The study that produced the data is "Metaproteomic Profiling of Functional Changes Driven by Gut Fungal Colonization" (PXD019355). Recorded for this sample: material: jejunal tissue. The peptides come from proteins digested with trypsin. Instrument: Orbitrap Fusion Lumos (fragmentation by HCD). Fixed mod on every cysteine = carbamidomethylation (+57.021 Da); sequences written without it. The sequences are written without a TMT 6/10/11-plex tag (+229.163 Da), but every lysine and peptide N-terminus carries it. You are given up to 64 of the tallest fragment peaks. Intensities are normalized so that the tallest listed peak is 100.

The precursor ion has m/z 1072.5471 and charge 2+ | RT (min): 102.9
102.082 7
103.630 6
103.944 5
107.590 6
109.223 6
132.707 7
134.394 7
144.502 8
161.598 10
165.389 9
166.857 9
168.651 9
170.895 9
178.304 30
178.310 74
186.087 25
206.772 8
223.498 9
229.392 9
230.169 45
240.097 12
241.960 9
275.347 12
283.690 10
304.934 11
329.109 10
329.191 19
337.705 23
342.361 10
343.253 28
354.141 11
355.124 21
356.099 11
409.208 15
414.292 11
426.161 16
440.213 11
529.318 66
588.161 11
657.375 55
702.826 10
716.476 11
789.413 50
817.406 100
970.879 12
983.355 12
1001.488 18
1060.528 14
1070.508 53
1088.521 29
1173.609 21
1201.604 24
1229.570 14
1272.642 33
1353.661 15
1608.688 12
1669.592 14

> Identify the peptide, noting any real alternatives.
IADQCPSSLAIQENANAL
How sure: very high, 99%
Next best: none in contention

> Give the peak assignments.
343.253 = b1; 414.292 = b2; 529.318 = b3; 657.375 = b4; 817.406 = b5; 1001.488 = b7; 1088.521 = b8; 1201.604 = b9; 1272.642 = b10; 1070.508 = b8-H2O; 789.413 = a5; 1060.528 = a8; 1173.609 = a9; 230.169 = tag ion

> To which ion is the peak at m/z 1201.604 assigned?
m/z 1201.604 is b9: the first 9 residues (IADQCPSSL), charge 1+.

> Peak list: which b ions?
b1, b2, b3, b4, b5, b7, b8, b9 and b10.